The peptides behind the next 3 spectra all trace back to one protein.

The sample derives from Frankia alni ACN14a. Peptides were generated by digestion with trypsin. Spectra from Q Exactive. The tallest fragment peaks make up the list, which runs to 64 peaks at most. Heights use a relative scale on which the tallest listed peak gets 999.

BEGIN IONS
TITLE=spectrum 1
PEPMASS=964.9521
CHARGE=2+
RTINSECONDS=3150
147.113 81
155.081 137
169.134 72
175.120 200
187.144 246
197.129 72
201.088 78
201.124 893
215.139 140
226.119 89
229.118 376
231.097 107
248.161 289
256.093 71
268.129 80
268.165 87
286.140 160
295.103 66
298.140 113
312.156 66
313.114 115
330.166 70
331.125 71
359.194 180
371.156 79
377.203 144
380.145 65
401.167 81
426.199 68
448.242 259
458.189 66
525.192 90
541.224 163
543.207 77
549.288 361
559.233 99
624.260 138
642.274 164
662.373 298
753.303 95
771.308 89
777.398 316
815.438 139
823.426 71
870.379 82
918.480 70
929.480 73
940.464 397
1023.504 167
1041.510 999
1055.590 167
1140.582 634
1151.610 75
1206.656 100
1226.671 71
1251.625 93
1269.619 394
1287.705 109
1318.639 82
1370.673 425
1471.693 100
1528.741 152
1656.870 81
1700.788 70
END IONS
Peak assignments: 147.11 -> y1 | 248.16 -> y2 | 377.20 -> y3 | 448.24 -> y4 | 549.29 -> y5 | 662.37 -> y6 | 777.40 -> y7 | 940.46 -> y8 | 1041.51 -> y9 | 1140.58 -> y10 | 1269.62 -> y11 | 1370.67 -> y12 | 1528.74 -> y14 | 1700.79 -> y16 | 229.12 -> b2 | 286.14 -> b3 | 401.17 -> b4 | 458.19 -> b5 | 559.23 -> b6 | 359.19 -> y3-H2O | 1023.50 -> y9-H2O | 268.13 -> b3-H2O | 541.22 -> b6-H2O | 642.27 -> b7-H2O | 870.38 -> b9-H2O | 201.12 -> a2 | 187.14 -> internal-LT-CO | 197.13 -> internal-LT-H2O | 201.09 -> internal-AE | 215.14 -> internal-LT | 231.10 -> internal-TE | 312.16 -> internal-TEV-H2O | 330.17 -> internal-TEV | 331.13 -> internal-GDGT | 380.15 -> internal-TYD
Peptide call: DLGDGTTEVTYDLTAETK
Reliability: very high, 99%

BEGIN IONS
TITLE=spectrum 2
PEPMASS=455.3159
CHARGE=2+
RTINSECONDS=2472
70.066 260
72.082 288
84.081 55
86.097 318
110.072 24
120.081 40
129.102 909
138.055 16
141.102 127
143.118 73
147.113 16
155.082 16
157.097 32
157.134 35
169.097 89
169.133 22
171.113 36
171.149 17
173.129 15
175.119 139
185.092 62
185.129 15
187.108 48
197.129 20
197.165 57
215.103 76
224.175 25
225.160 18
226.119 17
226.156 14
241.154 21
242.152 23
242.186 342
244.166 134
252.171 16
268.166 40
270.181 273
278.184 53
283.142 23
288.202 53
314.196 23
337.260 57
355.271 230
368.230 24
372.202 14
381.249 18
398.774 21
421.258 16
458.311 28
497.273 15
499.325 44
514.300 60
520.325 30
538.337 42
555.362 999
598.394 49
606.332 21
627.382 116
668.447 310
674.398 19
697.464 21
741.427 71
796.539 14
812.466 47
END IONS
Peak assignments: 175.12 -> y1 | 288.20 -> y2 | 458.31 -> y4 | 555.36 -> y5 | 278.18 -> y5^2 | 668.45 -> y6 | 796.54 -> y7 | 398.77 -> y7^2 | 242.19 -> b2 | 355.27 -> b3 | 538.34 -> y5-NH3 | 224.18 -> b2-H2O | 225.16 -> b2-NH3 | 337.26 -> b3-H2O | 143.12 -> internal-GL-CO | 155.08 -> internal-PG | 171.11 -> internal-GL | 268.17 -> internal-IPG | 381.25 -> internal-IPGL | 70.07 -> immonium P | 84.08 -> immonium K-NH3 | 86.10 -> immonium L/I
Peptide call: IKIPGLLR
Reliability: very high, 99%

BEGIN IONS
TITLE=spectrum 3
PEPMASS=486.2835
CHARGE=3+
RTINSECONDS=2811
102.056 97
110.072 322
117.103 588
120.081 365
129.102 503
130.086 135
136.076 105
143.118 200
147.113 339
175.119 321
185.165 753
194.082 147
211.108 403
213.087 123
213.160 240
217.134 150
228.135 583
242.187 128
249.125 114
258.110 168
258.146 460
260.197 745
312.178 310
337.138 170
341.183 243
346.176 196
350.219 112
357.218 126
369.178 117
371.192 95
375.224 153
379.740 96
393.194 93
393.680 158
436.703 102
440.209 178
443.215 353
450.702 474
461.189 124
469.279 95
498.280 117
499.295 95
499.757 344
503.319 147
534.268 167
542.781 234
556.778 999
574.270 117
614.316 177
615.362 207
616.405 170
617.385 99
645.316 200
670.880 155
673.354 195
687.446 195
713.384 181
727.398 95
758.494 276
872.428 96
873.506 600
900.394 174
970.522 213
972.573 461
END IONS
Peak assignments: 147.11 -> y1 | 260.20 -> y2 | 375.22 -> y3 | 503.32 -> y4 | 616.41 -> y5 | 687.45 -> y6 | 379.74 -> y7^2 | 873.51 -> y8 | 972.57 -> y9 | 615.36 -> y12^2 | 228.14 -> b2 | 129.10 -> y1-H2O | 130.09 -> y1-NH3 | 242.19 -> y2-H2O | 357.22 -> y3-H2O | 670.88 -> y13-NH3^2 | 211.11 -> b2-NH3 | 258.11 -> internal-DAA | 258.15 -> internal-SGI | 371.19 -> internal-DAAL
Peptide call: VQSGIVDAALKDLK
Reliability: very high, 99%

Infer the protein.
Coenzyme Q-binding protein COQ10 START domain-containing protein (FRAAL5096, Q0RFK7).

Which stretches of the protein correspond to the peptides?
DLGDGTTEVTYDLTAETK (98-115), IKIPGLLR (116-123), VQSGIVDAALKDLK (126-139).

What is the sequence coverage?
Covered: 40 of 144 residues = 28%.